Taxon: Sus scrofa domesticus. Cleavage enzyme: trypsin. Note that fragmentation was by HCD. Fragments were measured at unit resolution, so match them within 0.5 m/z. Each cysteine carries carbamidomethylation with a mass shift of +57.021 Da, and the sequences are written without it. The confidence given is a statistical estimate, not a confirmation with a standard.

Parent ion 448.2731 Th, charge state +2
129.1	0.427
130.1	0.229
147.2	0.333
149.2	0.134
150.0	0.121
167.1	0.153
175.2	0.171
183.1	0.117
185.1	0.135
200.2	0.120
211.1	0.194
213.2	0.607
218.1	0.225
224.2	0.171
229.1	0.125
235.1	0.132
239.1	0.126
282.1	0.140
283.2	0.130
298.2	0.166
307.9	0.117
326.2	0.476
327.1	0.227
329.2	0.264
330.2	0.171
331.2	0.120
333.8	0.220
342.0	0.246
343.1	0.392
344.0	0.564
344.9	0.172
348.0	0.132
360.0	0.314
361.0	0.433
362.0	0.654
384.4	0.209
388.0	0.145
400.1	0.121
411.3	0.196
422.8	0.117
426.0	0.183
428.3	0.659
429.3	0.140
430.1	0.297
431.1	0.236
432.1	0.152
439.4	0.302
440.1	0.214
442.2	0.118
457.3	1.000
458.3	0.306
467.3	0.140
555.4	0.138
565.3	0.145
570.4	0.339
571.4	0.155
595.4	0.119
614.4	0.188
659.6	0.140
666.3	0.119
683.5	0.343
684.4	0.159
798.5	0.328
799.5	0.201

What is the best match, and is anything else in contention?
PDLLPGRK (near certain)

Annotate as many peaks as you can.
y1-18	129.1
y1	147.2
a2	185.1
b2	213.2
y4(2+)	229.1
a3	298.2
b3	326.2
prec-18(2+)	439.4
y4	457.3
y4+i	458.3
y5	570.4
y5+i	571.4
y6	683.5
y6+i	684.4
y7	798.5
y7+i	799.5

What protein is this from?
Fibronectin (FN1, A0A8D1VDG8), residues 779 to 786; it is shared, with other genes numbering 8.